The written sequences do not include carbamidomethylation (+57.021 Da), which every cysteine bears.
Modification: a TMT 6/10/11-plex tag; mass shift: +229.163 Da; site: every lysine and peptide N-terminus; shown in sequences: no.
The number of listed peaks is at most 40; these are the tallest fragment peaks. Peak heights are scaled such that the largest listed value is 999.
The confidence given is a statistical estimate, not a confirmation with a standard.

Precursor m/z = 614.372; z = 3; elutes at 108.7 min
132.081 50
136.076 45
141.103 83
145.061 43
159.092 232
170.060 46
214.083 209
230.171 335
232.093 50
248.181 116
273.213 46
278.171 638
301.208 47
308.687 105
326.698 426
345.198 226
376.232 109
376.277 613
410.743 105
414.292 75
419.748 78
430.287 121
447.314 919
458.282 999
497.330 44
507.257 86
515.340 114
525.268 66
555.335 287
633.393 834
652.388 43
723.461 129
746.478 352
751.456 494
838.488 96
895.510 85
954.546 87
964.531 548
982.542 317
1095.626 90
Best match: DLPPVSGSIIWAK [secure]
PTMs: only the fixed ones
Chemical formula: C81[13C]8H143N17[15N]2O22
Monoisotopic mass: 1840.0864 Da
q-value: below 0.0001
Observed mass: 1840.094 Da
Peak annotations:
458.282: b2
447.314: y2
633.393: y3
376.277: y1
964.531: b8-H2O
751.456: b5
746.478: y4
230.171: tag ion
982.542: b8
555.335: b3
159.092: immonium W
345.198: b1
214.083: int SGS-H2O
723.461: a5
430.287: y5²⁺
308.687: y3-NH3²⁺
838.488: b6
1095.626: b9
954.546: a8
895.510: b7
525.268: int PPVSGS
232.093: int SGS
145.061: int SG
652.388: b4

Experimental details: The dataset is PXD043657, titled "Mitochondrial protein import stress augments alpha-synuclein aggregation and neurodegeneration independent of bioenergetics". Sample organism: Mus musculus. Recorded for this sample: material: spinal cord, Triton X-100 insoluble fraction; extract: 0.5% Triton X-100 insoluble fraction. The protease used was trypsin. The instrument used was Orbitrap Fusion Lumos.